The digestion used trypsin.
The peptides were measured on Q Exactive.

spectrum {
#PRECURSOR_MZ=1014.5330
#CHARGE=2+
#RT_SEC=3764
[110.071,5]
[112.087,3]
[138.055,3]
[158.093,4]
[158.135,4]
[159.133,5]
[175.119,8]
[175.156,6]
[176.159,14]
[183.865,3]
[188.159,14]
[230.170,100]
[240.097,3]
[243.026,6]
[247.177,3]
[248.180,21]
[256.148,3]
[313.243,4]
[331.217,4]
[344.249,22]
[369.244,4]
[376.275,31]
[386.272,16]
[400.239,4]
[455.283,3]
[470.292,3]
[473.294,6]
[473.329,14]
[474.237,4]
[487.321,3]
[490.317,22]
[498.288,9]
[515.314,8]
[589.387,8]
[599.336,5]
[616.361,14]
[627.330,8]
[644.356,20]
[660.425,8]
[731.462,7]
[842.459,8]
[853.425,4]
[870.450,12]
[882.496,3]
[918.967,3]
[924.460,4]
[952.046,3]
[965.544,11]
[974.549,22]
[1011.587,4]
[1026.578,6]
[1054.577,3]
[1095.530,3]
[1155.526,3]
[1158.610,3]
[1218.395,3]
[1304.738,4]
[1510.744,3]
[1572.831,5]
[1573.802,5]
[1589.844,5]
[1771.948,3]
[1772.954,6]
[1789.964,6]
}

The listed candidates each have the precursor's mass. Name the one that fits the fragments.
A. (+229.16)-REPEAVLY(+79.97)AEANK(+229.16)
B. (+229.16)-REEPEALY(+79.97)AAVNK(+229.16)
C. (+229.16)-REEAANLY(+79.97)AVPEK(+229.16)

B, namely (+229.16)-REEPEALY(+79.97)AAVNK(+229.16).

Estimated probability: 0.99
Fragment matches: imm(R-NH3) (112.09); intact tag (230.17); y(1) (376.28); b(1) (386.27); y(2)-NH3 (473.29); a(2) (487.32); y(2) (490.32); b(2)-NH3 (498.29); b(2) (515.31); y(3) (589.39); a(3) (616.36); b(3)-NH3 (627.33); b(3) (644.36); y(4) (660.43); y(5) (731.46); a(5) (842.46); b(5)-NH3 (853.43); b(5) (870.45); b(6)-NH3 (924.46); precursor-H3PO4^2+ (965.54); a(7) (1026.58); b(7) (1054.58); y(8) (1158.61)